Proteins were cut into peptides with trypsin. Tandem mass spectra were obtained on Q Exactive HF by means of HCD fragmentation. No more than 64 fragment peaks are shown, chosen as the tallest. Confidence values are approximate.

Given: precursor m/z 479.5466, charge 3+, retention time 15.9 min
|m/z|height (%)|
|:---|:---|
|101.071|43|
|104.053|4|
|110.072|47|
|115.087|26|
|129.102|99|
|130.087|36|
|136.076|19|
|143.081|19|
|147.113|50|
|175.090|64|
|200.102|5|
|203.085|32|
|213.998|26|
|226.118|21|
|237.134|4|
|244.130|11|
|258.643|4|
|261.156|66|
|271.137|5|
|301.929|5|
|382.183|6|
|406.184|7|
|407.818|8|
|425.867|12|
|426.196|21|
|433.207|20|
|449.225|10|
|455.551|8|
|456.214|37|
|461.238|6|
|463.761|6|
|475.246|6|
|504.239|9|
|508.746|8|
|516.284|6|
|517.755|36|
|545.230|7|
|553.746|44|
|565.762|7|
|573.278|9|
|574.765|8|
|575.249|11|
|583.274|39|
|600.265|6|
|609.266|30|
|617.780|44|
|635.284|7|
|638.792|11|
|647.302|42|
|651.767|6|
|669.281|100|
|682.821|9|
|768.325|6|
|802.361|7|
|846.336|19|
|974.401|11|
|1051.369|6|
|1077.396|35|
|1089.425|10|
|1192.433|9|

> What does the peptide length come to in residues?
Residues: 13.

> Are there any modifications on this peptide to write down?
No.

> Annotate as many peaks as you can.
101.071 [Imm-Q], 104.053 [Imm-M], 129.102 [y1-H2O], 130.087 [y1-NH3], 147.113 [y1], 175.090 [a2], 203.085 [b2], 244.130 [y2-NH3], 261.156 [y2], 433.207 [y4], 504.239 [y5], 545.230 [y10-NH3^2], 553.746 [y10^2], 609.266 [y11-NH3^2], 617.780 [y11^2], 635.284 [y6], 669.281 [y12^2], 802.361 [b7]

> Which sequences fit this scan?
* VCQGEREMAGDNK | very strong, 99%

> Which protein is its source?
Stress-70 protein, mitochondrial (Hspa9, P38647), residues 486 to 498.